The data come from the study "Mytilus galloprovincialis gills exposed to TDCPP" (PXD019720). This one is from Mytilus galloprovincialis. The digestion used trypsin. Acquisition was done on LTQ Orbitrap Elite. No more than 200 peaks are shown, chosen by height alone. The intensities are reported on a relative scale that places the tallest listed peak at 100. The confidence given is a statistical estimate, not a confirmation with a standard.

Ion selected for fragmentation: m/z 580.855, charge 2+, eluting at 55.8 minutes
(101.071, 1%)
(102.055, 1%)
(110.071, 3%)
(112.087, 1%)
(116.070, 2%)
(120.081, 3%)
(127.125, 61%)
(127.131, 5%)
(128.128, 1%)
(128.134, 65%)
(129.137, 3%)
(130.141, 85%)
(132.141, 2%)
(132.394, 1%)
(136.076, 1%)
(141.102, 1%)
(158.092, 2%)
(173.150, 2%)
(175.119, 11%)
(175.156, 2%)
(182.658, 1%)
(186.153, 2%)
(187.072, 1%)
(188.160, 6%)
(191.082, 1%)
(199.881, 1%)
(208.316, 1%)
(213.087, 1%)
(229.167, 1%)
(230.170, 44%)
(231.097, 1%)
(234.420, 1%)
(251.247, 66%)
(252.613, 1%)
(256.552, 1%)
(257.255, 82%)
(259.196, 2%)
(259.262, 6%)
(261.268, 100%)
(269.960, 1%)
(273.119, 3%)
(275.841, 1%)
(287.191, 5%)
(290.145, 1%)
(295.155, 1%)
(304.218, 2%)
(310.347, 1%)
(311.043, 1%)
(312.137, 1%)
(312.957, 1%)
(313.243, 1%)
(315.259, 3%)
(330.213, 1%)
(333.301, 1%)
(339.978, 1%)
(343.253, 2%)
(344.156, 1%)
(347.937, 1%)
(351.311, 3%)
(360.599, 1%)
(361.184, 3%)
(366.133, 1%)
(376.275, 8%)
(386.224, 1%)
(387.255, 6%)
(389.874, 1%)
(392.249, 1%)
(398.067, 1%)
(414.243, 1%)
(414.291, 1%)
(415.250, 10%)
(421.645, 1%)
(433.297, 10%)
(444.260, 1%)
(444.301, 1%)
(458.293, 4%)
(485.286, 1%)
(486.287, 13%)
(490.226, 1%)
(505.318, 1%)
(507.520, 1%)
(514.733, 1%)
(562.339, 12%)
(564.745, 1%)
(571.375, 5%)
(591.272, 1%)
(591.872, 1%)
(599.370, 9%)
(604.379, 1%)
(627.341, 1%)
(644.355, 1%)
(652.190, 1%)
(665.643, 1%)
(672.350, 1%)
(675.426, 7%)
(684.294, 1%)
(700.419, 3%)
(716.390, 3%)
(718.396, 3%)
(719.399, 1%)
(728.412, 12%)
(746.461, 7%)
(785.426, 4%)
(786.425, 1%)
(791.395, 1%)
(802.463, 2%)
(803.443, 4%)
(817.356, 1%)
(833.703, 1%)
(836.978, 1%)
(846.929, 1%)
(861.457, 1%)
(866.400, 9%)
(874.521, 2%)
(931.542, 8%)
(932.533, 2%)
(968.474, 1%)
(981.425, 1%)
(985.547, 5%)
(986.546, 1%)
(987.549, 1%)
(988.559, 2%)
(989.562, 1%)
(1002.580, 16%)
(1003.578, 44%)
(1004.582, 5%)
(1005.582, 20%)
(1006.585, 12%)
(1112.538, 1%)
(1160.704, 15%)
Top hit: (tmt)-GQAIEGK(tmt) (confidence 0.99)
Modifications: a TMT 6/10/11-plex tag on the N-terminus and a TMT 6/10/11-plex tag on K7
Theoretical neutral mass: 1159.6967 Da
Matched intensity: 44%
Backbone bonds with an ion: 6 of 6
Neutral mass: 1159.695 Da
Residues the ladder does not order: none
Peak labels: 101.071 Imm-Q, 102.055 Imm-E, 127.125 reporter ion, 127.131 reporter ion, 128.128 reporter ion, 128.134 reporter ion, 129.137 reporter ion, 130.141 reporter ion, 230.170 whole tag, 259.196 a1, 287.191 b1, 376.275 y1, 387.255 a2, 415.250 b2, 433.297 y2, 458.293 a3, 486.287 b3, 562.339 y3, 571.375 a4, 599.370 b4, 675.426 y4, 700.419 a5, 728.412 b5, 746.461 y5, 874.521 y6, 1160.704 p